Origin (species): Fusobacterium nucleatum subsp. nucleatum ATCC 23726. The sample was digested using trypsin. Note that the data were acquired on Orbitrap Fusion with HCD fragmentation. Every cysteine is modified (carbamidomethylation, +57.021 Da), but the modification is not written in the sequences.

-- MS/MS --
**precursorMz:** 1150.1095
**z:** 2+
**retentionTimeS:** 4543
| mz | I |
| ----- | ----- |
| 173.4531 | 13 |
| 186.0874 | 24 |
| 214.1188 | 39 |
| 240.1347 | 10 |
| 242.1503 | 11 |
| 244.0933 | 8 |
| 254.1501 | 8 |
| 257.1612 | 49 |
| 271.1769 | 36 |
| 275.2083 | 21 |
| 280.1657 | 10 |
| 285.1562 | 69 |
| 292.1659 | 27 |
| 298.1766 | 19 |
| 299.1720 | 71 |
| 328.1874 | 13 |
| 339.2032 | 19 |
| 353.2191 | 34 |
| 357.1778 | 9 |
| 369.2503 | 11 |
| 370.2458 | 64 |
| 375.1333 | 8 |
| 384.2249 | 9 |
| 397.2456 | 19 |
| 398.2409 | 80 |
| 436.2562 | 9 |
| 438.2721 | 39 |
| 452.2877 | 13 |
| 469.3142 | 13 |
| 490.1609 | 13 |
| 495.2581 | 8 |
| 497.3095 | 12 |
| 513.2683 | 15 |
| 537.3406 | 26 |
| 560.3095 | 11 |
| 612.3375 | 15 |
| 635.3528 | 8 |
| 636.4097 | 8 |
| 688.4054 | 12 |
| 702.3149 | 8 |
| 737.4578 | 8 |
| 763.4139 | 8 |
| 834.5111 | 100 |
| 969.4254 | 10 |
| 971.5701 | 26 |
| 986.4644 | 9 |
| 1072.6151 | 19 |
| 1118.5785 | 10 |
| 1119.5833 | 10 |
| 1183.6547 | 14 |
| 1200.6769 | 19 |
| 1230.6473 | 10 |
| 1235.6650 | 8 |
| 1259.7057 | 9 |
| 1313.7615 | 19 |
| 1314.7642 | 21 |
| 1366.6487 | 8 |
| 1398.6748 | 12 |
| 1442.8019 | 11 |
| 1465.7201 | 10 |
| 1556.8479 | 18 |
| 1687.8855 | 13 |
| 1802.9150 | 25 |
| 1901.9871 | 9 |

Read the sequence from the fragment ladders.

The precursor sits at m/z 1150.1095 with charge 2+, so the neutral mass is 2298.204 Da.

In the y series, reading runs from the C-terminus and begins at water plus a proton (19.018):
y2 275.2083: +256.1905 = maybe K + K
y3 438.2721: +163.0638 = Y
y4 537.3406: +99.0685 = V
y5 636.4097: +99.0691 = V
y6 737.4578: +101.0481 = T
y7 834.5111: +97.0533 = P
y8 971.5701: +137.0590 = H
y9 1072.6151: +101.0450 = T
y10 1200.6769: +128.0618 = Q
y11 1313.7615: +113.0846 = L/I
y12 1442.8019: +129.0404 = E
y13 1556.8479: +114.0460 = N
y14 1687.8855: +131.0376 = M
y15 1802.9150: +115.0295 = D
y16 1901.9871: +99.0721 = V
Subtracting the last y ion from MH+: 397.22 = residues not identified by this step

b ladder as read from the N-terminus, with a proton (1.007) as the base:
b ion 214.1188: +213.1115 = perhaps G + R, or N + V (order unknown)
b ion 285.1562: +71.0374 = A
b ion 398.2409: +113.0847 = L/I
b ion 497.3095: +99.0686 = V
b ion 612.3375: +115.0280 = D
b ion 986.4644: +374.1269 = residues not identified by this step
b ion 1465.7201: +479.2557 = residues not identified by this step

Result: [213.1115]ALVDMNELQTHPTVVY[256.1905], incomplete where a mass is shown. Leu and Ile weigh the same, so both are written L.

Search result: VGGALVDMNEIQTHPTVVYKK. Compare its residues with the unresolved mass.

The gap of 213.1115 is VGG, calculated 213.111.
The gap of 256.1905 is KK, calculated 256.190.
Whole peptide: calculated 2298.204 Da, measured 2298.204.

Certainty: confident, 99%
Fragment ions:
y2 +KK: 275.2083
y3 +Y: 438.2721
y4 +V: 537.3406
y5 +V: 636.4097
y6 +T: 737.4578
y7 +P: 834.5111
y8 +H: 971.5701
y9 +T: 1072.6151
y10 +Q: 1200.6769
y11 +I: 1313.7615
y12 +E: 1442.8019
y13 +N: 1556.8479
y14 +M: 1687.8855
y15 +D: 1802.9150
y16 +V: 1901.9871
b3 +VGG: 214.1188
b4 +A: 285.1562
b5 +L: 398.2409
b6 +V: 497.3095
b7 +D: 612.3375
b10 +MNE: 986.4644
b14: 1465.7201
y10-NH3: 1183.6547
a4: 257.1612
a5: 370.2458
a6: 469.3142
int GGA: 186.0874
int IQ: 242.1503
int NE: 244.0933
int PTV-H2O: 280.1657
int YK: 292.1659
int PTV: 298.1766
int GGAL: 299.1720
int LVD: 328.1874
int NEI: 357.1778
int MNE: 375.1333
int PTVV: 397.2456
int DMNE: 490.1609
int PTVVY: 560.3095
int PTVVYK: 688.4054
y11 13C: 1314.7642